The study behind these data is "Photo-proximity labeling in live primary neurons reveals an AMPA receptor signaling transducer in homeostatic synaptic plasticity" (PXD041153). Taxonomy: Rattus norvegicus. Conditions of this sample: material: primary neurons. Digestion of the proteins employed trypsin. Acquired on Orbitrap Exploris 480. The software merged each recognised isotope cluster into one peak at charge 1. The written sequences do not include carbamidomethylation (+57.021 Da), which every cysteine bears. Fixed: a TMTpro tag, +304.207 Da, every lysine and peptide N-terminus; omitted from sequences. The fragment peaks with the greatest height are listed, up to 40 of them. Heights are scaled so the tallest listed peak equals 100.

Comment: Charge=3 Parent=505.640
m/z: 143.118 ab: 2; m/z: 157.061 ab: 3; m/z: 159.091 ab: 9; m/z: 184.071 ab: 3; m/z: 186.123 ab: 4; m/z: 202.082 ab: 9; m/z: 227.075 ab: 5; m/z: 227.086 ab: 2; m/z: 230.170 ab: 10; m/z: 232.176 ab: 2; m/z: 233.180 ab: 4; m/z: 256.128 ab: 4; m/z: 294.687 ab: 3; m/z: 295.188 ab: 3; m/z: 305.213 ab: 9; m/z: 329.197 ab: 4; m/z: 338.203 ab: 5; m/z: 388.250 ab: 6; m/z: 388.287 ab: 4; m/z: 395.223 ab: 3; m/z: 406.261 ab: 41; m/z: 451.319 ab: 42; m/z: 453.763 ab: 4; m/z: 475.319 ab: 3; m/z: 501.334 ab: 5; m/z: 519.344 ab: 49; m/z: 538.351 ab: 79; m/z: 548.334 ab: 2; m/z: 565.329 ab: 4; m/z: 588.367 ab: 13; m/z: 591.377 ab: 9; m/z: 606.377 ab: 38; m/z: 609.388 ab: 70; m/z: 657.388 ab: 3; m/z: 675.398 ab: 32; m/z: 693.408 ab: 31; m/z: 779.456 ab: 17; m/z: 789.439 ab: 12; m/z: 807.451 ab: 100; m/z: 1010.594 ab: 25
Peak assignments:
y1 +K	451.319
y2 +S	538.351
y3 +A	609.388
b1 +T	406.261
b2 +I	519.344
b3 +S	606.377
b4 +S	693.408
b5 +N	807.451
y3-H2O	591.377
b2-H2O	501.334
b3-H2O	588.367
b4-H2O	675.398
b5-H2O	789.439
a5	779.456
internal SN-H2O	184.071
internal SN	202.082
cleaved tag	305.213
First choice: TISSNVASK, probability 99%
PTMs: only the fixed ones | Explained intensity: 83% | Cleavages seen: 8 of 8 | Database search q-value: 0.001 | Protein: Keratin, type II cytoskeletal 2 epidermal (KRT2, P35908) | Position in protein: 507-515 | Species: Homo sapiens | Peptide ends: one end was not made by the enzyme